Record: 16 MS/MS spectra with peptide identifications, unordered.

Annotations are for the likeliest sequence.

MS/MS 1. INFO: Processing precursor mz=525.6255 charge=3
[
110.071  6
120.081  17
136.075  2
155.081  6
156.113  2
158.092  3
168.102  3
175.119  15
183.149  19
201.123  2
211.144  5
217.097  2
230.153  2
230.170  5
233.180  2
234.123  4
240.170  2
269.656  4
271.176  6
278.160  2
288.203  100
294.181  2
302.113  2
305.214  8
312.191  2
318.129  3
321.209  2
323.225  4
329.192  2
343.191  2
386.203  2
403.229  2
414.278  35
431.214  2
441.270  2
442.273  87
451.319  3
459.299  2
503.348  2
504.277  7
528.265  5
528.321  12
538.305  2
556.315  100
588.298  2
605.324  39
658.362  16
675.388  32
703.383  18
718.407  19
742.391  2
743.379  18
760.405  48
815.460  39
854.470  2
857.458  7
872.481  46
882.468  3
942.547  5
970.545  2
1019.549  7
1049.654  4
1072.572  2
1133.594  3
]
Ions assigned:
| m/z | ion |
|---|---|
| 110.071 | Imm-H |
| 120.081 | Imm-F |
| 155.081 | internal GP |
| 158.092 | y1-NH3 |
| 175.119 | y1 |
| 183.149 | internal PI-CO |
| 211.144 | internal PI |
| 269.656 | b2-H2O++ |
| 271.176 | y2-NH3 |
| 288.203 | y2 |
| 294.181 | internal PIT-H2O |
| 305.214 | intact tag |
| 312.191 | internal PIT |
| 318.129 | internal TTD |
| 343.191 | b3-H2O++ |
| 386.203 | y3-NH3 |
| 403.229 | y3 |
| 414.278 | a1 |
| 431.214 | internal ITTD |
| 442.273 | b1 |
| 504.277 | y4 |
| 528.265 | internal PITTD |
| 528.321 | a2 |
| 538.305 | b2-H2O |
| 556.315 | b2 |
| 588.298 | y5-NH3 |
| 605.324 | y5 |
| 675.388 | a3 |
| 703.383 | b3 |
| 718.407 | y6 |
| 742.391 | b4-H2O |
| 743.379 | b4-NH3 |
| 760.405 | b4 |
| 815.460 | y7 |
| 854.470 | y8-H2O |
| 857.458 | b5 |
| 872.481 | y8 |
| 942.547 | a6 |
| 970.545 | b6 |
| 1019.549 | y9 |
| 1133.594 | y10 |
Peptide: [TMTpro]-HNFGPITTDIR (99%)
Monoisotopic mass: 1573.8537 Da
Backbone bonds with an ion: 10 of 10
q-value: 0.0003

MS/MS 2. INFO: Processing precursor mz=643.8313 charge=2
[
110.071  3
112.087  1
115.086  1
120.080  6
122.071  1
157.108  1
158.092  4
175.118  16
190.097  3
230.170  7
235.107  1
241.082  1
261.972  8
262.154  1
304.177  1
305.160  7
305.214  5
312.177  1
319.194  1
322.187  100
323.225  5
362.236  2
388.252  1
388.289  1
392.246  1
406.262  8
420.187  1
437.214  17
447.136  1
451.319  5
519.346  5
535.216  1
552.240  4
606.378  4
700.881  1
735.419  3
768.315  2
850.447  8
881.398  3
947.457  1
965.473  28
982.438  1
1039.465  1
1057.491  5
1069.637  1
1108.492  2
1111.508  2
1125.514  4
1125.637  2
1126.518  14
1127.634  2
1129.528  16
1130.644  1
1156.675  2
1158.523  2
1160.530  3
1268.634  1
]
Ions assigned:
| m/z | ion |
|---|---|
| 112.087 | Imm-R-NH3 |
| 120.080 | Imm-F |
| 157.108 | y1-H2O |
| 158.092 | y1-NH3 |
| 175.118 | y1 |
| 304.177 | y2-H2O |
| 305.160 | y2-NH3 |
| 305.214 | intact tag |
| 322.187 | y2 |
| 406.262 | b1 |
| 420.187 | y3-NH3 |
| 437.214 | y3 |
| 447.136 | internal SEDD |
| 519.346 | b2 |
| 535.216 | y4-NH3 |
| 552.240 | y4 |
| 606.378 | b3 |
| 735.419 | b4 |
| 768.315 | y6 |
| 850.447 | b5 |
| 881.398 | y7 |
| 947.457 | b6-H2O |
| 965.473 | b6 |
Peptide: [TMTpro]-TLSEDDFR (99%)
Monoisotopic mass: 1285.6475 Da
Backbone bonds with an ion: 7 of 7
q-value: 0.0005

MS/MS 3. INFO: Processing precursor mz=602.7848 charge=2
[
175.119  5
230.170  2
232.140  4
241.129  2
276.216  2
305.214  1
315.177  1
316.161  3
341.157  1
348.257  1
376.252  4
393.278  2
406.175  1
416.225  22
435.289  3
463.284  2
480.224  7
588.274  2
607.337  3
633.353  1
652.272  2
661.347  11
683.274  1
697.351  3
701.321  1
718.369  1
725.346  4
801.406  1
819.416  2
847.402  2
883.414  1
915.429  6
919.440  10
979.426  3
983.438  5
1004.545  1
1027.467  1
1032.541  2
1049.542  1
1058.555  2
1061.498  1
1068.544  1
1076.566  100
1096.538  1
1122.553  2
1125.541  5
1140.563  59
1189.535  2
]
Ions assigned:
| m/z | ion |
|---|---|
| 175.119 | y1 |
| 305.214 | intact tag |
| 348.257 | a1 |
| 376.252 | b1 |
| 406.175 | y3-NH3 |
| 416.225 | y4-CH4SO |
| 435.289 | a2 |
| 463.284 | b2 |
| 480.224 | y4 |
| 661.347 | b4-CH4SO |
| 697.351 | a4 |
| 718.369 | b5-CH4SO |
| 725.346 | b4 |
| 819.416 | b6-CH4SO |
| 883.414 | b6 |
Peptide: [TMTpro]-ASM[Oxidation]DGTM[Oxidation]R (90%)
Monoisotopic mass: 1203.5548 Da
Backbone bonds with an ion: 5 of 7
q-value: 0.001

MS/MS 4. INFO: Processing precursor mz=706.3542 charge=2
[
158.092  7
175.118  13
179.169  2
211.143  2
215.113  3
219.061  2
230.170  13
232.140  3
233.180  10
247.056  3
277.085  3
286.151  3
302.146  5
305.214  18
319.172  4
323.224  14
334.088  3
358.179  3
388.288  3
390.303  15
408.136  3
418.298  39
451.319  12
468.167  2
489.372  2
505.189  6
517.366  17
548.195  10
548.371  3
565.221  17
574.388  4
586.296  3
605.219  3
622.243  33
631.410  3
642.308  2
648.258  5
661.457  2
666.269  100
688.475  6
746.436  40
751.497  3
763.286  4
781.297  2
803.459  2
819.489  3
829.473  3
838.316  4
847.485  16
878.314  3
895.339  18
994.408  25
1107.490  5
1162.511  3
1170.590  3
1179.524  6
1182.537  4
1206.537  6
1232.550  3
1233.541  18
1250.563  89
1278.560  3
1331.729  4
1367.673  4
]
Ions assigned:
| m/z | ion |
|---|---|
| 158.092 | y1-NH3 |
| 175.118 | y1 |
| 215.113 | y2-NH3 |
| 219.061 | internal PC[+45.9877]-CO |
| 232.140 | y2 |
| 247.056 | internal PC[+45.9877] |
| 302.146 | y3-NH3 |
| 305.214 | intact tag |
| 319.172 | y3 |
| 334.088 | internal PC[+45.9877]S |
| 390.303 | a1 |
| 418.298 | b1 |
| 468.167 | y4 |
| 489.372 | a2 |
| 517.366 | b2 |
| 548.195 | y5-NH3 |
| 565.221 | y5 |
| 574.388 | b3 |
| 631.410 | b4 |
| 648.258 | y6-H2O |
| 666.269 | y6 |
| 746.436 | b5 |
| 763.286 | y7-H2O |
| 781.297 | y7 |
| 819.489 | a6 |
| 829.473 | b6-H2O |
| 838.316 | y8 |
| 847.485 | b6 |
| 878.314 | y9-NH3 |
| 895.339 | y9 |
| 994.408 | y10 |
Peptide: [+304.2071]-LVGGDTPC[+45.9877]SGR (90%)

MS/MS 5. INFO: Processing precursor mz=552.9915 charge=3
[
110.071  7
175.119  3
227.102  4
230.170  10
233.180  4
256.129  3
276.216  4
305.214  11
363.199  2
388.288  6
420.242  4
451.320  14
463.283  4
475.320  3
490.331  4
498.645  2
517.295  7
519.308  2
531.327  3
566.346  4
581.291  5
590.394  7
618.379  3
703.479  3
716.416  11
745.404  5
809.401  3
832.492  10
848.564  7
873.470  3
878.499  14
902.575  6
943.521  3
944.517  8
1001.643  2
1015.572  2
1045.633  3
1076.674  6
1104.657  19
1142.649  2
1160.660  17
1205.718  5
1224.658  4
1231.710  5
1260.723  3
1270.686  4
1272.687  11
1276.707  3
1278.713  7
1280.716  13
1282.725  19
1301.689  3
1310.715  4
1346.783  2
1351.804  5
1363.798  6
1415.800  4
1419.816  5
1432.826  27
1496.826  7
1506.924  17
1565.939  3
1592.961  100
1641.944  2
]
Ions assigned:
| m/z | ion |
|---|---|
| 305.214 | intact tag |
| 451.320 | y1 |
| 517.295 | b2-CH4SO |
| 581.291 | b2 |
| 590.394 | y2-NH3 |
| 703.479 | y3-NH3 |
| 745.404 | b4-CH4SO |
| 809.401 | b4 |
| 848.564 | y4 |
| 1076.674 | y6 |
| 1142.649 | b7-CH4SO |
| 1205.718 | y7 |
Peptide: [TMTpro]-M[Oxidation]EVEQLRK[TMTpro] (90%)
Monoisotopic mass: 1655.9526 Da
Backbone bonds with an ion: 4 of 7
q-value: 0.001

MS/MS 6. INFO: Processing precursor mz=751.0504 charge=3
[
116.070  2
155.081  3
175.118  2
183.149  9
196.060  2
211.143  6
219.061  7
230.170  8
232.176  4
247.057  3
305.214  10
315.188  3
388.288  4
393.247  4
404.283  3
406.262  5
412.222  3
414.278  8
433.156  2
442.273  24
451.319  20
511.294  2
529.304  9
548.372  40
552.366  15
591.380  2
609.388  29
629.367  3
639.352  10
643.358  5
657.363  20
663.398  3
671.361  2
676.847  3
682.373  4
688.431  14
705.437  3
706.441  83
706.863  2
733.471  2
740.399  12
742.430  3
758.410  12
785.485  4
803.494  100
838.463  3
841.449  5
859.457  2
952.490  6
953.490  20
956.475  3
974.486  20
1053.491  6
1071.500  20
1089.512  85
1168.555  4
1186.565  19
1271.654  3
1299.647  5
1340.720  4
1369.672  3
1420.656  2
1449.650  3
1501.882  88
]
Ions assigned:
| m/z | ion |
|---|---|
| 155.081 | internal PG |
| 183.149 | internal PL-CO |
| 211.143 | internal PL |
| 219.061 | internal C[+45.9877]P-CO |
| 247.057 | internal C[+45.9877]P |
| 305.214 | intact tag |
| 393.247 | y5-H2O++ |
| 414.278 | a1 |
| 433.156 | internal TTDD |
| 442.273 | b1 |
| 451.319 | y1 |
| 511.294 | b2-H2O |
| 529.304 | b2 |
| 552.366 | y2 |
| 591.380 | y3-H2O |
| 609.388 | y3 |
| 629.367 | a3 |
| 639.352 | b3-H2O |
| 657.363 | b3 |
| 688.431 | y4-H2O |
| 706.441 | y4 |
| 740.399 | b4-H2O |
| 758.410 | b4 |
| 785.485 | y5-H2O |
| 803.494 | y5 |
| 841.449 | b5-H2O |
| 859.457 | b5 |
| 952.490 | y6 |
| 956.475 | b6-H2O |
| 974.486 | b6 |
| 1071.500 | b7-H2O |
| 1089.512 | b7 |
| 1168.555 | b8-H2O |
| 1186.565 | b8 |
| 1271.654 | a9 |
| 1299.647 | b9 |
Peptide: [+304.2071]-HSQTTDDPLC[+45.9877]PPGTK[+304.2071] (90%)

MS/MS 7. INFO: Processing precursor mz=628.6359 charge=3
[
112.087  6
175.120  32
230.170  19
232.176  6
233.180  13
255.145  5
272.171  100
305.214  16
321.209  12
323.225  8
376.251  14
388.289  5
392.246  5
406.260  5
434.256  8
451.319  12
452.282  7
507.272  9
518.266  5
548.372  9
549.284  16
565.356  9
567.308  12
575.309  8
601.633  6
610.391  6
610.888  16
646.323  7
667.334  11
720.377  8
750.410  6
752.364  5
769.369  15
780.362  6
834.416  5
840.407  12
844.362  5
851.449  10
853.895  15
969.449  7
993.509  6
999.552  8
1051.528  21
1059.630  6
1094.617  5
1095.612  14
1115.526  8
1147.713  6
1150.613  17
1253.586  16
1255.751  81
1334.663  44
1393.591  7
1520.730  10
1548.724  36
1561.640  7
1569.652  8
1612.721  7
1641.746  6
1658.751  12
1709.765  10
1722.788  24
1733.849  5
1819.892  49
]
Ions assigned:
| m/z | ion |
|---|---|
| 112.087 | Imm-R-NH3 |
| 175.120 | y1 |
| 255.145 | y2-NH3 |
| 272.171 | y2 |
| 305.214 | intact tag |
| 452.282 | b1 |
| 567.308 | b2 |
| 769.369 | b4 |
| 840.407 | b5 |
| 851.449 | y7-CH4SO |
| 969.449 | b6 |
| 1051.528 | y9-CH4SO |
| 1115.526 | y9 |
| 1253.586 | y11-CH4SO |
| 1548.724 | b11-CH4SO |
| 1612.721 | b11 |
| 1709.765 | b12 |
Peptide: [TMTpro]-FDSDAENPRM[Oxidation]EPR (99%)
Monoisotopic mass: 1882.8804 Da
Backbone bonds with an ion: 7 of 12
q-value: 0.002

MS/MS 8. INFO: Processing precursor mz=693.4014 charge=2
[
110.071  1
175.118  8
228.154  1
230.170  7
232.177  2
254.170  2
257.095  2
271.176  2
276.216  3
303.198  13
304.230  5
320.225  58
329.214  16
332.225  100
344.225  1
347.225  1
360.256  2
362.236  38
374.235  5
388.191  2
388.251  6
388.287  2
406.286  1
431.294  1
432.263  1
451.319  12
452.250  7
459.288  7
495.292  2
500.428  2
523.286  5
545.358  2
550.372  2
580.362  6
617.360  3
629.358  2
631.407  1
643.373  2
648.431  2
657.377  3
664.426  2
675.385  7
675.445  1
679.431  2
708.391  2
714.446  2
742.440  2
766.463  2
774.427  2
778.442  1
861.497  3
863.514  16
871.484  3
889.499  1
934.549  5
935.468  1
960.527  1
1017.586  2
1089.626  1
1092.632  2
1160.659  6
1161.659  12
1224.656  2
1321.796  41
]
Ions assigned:
| m/z | ion |
|---|---|
| 432.263 | y5++ |
| 451.319 | y1 |
| 452.250 | b1 |
| 459.288 | b2-CH4SO |
| 495.292 | a2 |
| 523.286 | b2 |
| 580.362 | y2 |
| 643.373 | b4-CH4SO |
| 679.431 | y3 |
| 742.440 | b5-CH4SO |
| 766.463 | y4 |
| 863.514 | y5 |
| 871.484 | b6-CH4SO |
| 934.549 | y6 |
Peptide: [TMTpro]-M[Oxidation]APSVEK[TMTpro] (90%)
Monoisotopic mass: 1384.7881 Da
Backbone bonds with an ion: 6 of 6
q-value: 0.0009

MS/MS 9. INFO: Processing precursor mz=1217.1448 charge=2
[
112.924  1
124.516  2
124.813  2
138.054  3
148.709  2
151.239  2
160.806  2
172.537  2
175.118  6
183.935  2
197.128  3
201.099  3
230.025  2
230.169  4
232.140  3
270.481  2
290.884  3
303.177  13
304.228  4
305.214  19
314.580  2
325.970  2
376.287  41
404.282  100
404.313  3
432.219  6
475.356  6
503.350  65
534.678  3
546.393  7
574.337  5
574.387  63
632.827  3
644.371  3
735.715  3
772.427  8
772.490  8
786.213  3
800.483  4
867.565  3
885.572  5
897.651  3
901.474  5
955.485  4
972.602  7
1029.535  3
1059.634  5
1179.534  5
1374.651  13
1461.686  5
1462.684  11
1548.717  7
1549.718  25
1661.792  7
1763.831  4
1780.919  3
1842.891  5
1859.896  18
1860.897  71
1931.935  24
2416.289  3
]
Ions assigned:
| m/z | ion |
|---|---|
| 175.118 | y1 |
| 197.128 | internal PV |
| 232.140 | y2 |
| 303.177 | y3 |
| 305.214 | intact tag |
| 376.287 | a1 |
| 404.282 | b1 |
| 432.219 | y4 |
| 475.356 | a2 |
| 503.350 | b2 |
| 546.393 | a3 |
| 574.387 | b3 |
| 644.371 | y6 |
| 772.427 | y7 |
| 772.490 | b5 |
| 867.565 | b6-H2O |
| 885.572 | b6 |
| 901.474 | y8 |
| 972.602 | b7 |
| 1029.535 | y9 |
| 1059.634 | b8 |
| 1374.651 | y12 |
| 1461.686 | y13 |
| 1548.717 | y14 |
| 1661.792 | y15 |
| 1859.896 | y17 |
Peptide: [+304.2071]-VVAPTISSPVC[+45.9877]QEQLVEAGR (90%)

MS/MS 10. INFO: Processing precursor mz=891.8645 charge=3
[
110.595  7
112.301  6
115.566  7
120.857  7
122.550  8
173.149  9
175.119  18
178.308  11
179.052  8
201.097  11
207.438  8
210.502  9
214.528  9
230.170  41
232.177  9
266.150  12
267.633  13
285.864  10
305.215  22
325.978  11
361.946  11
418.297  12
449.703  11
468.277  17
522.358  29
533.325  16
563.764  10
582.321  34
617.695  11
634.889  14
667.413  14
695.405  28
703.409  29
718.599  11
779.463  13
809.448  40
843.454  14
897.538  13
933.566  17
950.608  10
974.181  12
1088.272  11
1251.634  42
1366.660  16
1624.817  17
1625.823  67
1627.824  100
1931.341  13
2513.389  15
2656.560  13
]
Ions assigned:
| m/z | ion |
|---|---|
| 305.215 | intact tag |
| 468.277 | b1 |
| 522.358 | y2 |
| 582.321 | b2 |
| 634.889 | y6++ |
| 667.413 | a3 |
| 695.405 | b3 |
| 779.463 | y4 |
| 809.448 | b4 |
Peptide: [TMTpro]-YNINPVSLTVGK[TMTpro]QEAK[TMTpro] (90%)
Monoisotopic mass: 2672.5683 Da
Backbone bonds with an ion: 7 of 15
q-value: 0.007

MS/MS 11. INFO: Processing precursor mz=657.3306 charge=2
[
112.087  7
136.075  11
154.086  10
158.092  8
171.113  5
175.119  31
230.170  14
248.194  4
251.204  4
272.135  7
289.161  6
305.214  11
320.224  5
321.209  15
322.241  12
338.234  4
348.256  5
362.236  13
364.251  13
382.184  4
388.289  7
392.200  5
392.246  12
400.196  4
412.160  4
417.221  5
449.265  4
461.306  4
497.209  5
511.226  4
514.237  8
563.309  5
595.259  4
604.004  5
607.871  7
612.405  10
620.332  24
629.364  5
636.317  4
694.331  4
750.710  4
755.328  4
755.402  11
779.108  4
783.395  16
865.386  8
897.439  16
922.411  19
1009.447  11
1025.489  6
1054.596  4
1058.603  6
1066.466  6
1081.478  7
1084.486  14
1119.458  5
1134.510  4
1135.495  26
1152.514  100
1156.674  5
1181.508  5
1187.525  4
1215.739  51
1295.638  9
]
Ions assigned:
| m/z | ion |
|---|---|
| 112.087 | Imm-R-NH3 |
| 136.075 | Imm-Y |
| 158.092 | y1-NH3 |
| 175.119 | y1 |
| 272.135 | y2-NH3 |
| 289.161 | y2 |
| 305.214 | intact tag |
| 364.251 | a1 |
| 392.246 | b1 |
| 400.196 | y3-NH3 |
| 417.221 | y3 |
| 449.265 | b2 |
| 514.237 | y4-NH3 |
| 563.309 | b4 |
| 620.332 | b5 |
| 694.331 | y5 |
| 755.402 | a6 |
| 783.395 | b6 |
| 865.386 | y8 |
| 897.439 | b7 |
| 922.411 | y9 |
| 1025.489 | b8 |
Peptide: [TMTpro]-SGGGGYNQNR (99%)
Monoisotopic mass: 1312.6445 Da
Backbone bonds with an ion: 8 of 9
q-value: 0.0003

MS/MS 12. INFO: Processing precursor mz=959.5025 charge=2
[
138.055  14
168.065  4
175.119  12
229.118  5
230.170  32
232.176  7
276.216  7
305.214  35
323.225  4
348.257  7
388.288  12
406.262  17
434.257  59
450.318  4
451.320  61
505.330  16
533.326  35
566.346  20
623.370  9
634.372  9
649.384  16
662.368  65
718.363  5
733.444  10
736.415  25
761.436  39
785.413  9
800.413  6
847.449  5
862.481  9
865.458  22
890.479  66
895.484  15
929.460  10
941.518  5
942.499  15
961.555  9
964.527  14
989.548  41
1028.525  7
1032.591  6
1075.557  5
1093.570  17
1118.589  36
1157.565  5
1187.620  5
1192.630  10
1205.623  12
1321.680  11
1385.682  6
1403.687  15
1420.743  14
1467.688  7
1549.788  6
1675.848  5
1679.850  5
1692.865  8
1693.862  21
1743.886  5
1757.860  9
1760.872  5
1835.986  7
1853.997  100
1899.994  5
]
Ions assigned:
| m/z | ion |
|---|---|
| 229.118 | internal VE |
| 305.214 | intact tag |
| 406.262 | a1 |
| 434.257 | b1 |
| 451.320 | y1 |
| 505.330 | a2 |
| 533.326 | b2 |
| 566.346 | y2 |
| 634.372 | a3 |
| 649.384 | y3-CH4SO |
| 662.368 | b3 |
| 733.444 | a4 |
| 736.415 | y4-CH4SO |
| 761.436 | b4 |
| 800.413 | y4 |
| 862.481 | a5 |
| 865.458 | y5-CH4SO |
| 890.479 | b5 |
| 929.460 | y5 |
| 961.555 | a6 |
| 964.527 | y6-CH4SO |
| 989.548 | b6 |
| 1028.525 | y6 |
| 1093.570 | y7-CH4SO |
| 1118.589 | b7 |
| 1157.565 | y7 |
| 1187.620 | b8-H2O |
| 1192.630 | y8-CH4SO |
| 1205.623 | b8 |
| 1321.680 | y9-CH4SO |
| 1385.682 | y9 |
| 1403.687 | b10-CH4SO |
| 1420.743 | y10-CH4SO |
| 1467.688 | b10 |
Peptide: [TMTpro]-EVEVEVESM[Oxidation]DK[TMTpro] (99%)
Monoisotopic mass: 1916.9898 Da
Backbone bonds with an ion: 10 of 10
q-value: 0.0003

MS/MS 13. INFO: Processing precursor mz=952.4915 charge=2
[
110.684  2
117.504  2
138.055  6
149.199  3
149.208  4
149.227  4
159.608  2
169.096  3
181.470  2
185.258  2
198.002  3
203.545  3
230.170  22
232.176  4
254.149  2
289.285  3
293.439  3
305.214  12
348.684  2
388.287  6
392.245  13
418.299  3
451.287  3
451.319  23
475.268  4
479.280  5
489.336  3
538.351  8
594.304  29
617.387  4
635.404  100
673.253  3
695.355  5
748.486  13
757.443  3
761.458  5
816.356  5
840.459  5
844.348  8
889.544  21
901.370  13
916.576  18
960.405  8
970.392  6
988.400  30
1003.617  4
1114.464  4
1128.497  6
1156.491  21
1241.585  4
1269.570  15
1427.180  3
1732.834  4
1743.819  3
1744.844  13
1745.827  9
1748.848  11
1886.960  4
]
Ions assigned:
| m/z | ion |
|---|---|
| 169.096 | internal PA |
| 305.214 | intact tag |
| 392.245 | b1 |
| 451.287 | a2 |
| 451.319 | y1 |
| 479.280 | b2 |
| 538.351 | y2 |
| 594.304 | b3 |
| 617.387 | y3-H2O |
| 635.404 | y3 |
| 695.355 | b4 |
| 748.486 | y4 |
| 816.356 | a5 |
| 844.348 | b5 |
| 901.370 | b6 |
| 916.576 | y6 |
| 960.405 | a7 |
| 970.392 | b7-H2O |
| 988.400 | b7 |
| 1003.617 | y7 |
| 1128.497 | a9 |
| 1156.491 | b9 |
| 1241.585 | a10 |
| 1269.570 | b10 |
Peptide: [+304.2071]-SSDTC[+45.9877]GSPALPSK[+304.2071] (90%)

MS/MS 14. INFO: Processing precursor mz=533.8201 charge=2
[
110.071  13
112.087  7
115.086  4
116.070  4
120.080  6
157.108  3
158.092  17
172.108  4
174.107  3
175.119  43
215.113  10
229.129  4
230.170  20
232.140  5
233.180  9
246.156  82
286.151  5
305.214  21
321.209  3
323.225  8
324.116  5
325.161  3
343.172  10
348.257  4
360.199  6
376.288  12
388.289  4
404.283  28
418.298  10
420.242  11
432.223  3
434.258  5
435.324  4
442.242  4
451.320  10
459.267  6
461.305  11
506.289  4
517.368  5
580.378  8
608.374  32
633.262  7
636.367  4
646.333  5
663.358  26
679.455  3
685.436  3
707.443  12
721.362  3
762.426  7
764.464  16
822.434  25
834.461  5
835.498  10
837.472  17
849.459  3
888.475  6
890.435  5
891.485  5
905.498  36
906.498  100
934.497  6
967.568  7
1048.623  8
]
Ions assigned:
| m/z | ion |
|---|---|
| 112.087 | Imm-R-NH3 |
| 120.080 | Imm-F |
| 157.108 | y1-H2O |
| 158.092 | y1-NH3 |
| 175.119 | y1 |
| 215.113 | y2-NH3 |
| 232.140 | y2 |
| 286.151 | y3-NH3 |
| 305.214 | intact tag |
| 343.172 | y4-NH3 |
| 360.199 | y4 |
| 376.288 | a1 |
| 404.283 | b1 |
| 442.242 | y5-NH3 |
| 459.267 | y5 |
| 461.305 | b2 |
| 580.378 | a3 |
| 608.374 | b3 |
| 646.333 | y7-NH3 |
| 663.358 | y7 |
| 707.443 | b4 |
| 764.464 | b5 |
| 835.498 | b6 |
Peptide: [TMTpro]-VGFVGAGR (99%)
Monoisotopic mass: 1065.6256 Da
Backbone bonds with an ion: 7 of 7
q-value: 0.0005

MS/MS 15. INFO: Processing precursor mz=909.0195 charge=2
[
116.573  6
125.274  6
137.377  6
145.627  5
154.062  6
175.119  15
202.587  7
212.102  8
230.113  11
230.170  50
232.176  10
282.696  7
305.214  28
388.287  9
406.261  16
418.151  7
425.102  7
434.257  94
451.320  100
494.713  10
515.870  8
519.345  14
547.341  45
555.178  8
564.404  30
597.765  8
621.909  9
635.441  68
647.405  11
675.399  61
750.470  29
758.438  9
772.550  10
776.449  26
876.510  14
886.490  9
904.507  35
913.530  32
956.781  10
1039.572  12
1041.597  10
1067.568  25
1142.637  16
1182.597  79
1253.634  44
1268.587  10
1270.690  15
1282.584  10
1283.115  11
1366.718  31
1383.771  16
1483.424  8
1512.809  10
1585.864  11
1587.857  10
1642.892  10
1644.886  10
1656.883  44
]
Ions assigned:
| m/z | ion |
|---|---|
| 212.102 | internal QT-H2O |
| 230.113 | internal QT |
| 305.214 | intact tag |
| 406.261 | a1 |
| 434.257 | b1 |
| 451.320 | y1 |
| 519.345 | a2 |
| 547.341 | b2 |
| 564.404 | y2 |
| 635.441 | y3 |
| 647.405 | a3 |
| 675.399 | b3 |
| 750.470 | y4 |
| 758.438 | b4-H2O |
| 776.449 | b4 |
| 876.510 | a5 |
| 886.490 | b5-H2O |
| 904.507 | b5 |
| 913.530 | y5 |
| 1039.572 | a6 |
| 1041.597 | y6 |
| 1067.568 | b6 |
| 1142.637 | y7 |
| 1182.597 | b7 |
| 1253.634 | b8 |
| 1270.690 | y8 |
| 1366.718 | b9 |
| 1383.771 | y9 |
Peptide: [TMTpro]-ELQTQYDALK[TMTpro] (99%)
Monoisotopic mass: 1816.0228 Da
Backbone bonds with an ion: 9 of 9
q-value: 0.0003

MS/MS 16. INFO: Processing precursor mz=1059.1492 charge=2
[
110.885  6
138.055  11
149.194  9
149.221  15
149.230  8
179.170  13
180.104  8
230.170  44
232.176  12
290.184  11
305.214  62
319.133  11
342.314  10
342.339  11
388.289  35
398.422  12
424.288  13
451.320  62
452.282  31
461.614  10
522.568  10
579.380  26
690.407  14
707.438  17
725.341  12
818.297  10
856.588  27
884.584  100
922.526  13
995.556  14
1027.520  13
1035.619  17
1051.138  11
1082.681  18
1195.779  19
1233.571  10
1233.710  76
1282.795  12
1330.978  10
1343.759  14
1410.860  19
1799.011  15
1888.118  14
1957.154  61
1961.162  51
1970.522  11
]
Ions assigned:
| m/z | ion |
|---|---|
| 305.214 | intact tag |
| 424.288 | a1 |
| 451.320 | y1 |
| 452.282 | b1 |
| 579.380 | y2 |
| 690.407 | y3-NH3 |
| 707.438 | y3 |
| 856.588 | a2 |
| 884.584 | b2 |
| 922.526 | y5 |
| 1035.619 | y6 |
| 1082.681 | b4 |
| 1195.779 | b5 |
| 1233.710 | y8 |
| 1282.795 | b6 |
| 1410.860 | b7 |
Peptide: [TMTpro]-FK[TMTpro]PTLSQQQK[TMTpro] (99%)
Monoisotopic mass: 2116.2826 Da
Backbone bonds with an ion: 8 of 9
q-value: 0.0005

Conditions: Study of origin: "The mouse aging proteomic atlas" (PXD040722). Taxonomy: Mus musculus. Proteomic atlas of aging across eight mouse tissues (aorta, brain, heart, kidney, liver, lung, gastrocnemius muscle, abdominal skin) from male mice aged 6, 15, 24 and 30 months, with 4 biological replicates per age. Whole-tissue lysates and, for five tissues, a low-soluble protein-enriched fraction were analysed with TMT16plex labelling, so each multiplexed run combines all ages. Protein digestion was performed with trypsin. MS used: Orbitrap Fusion Lumos.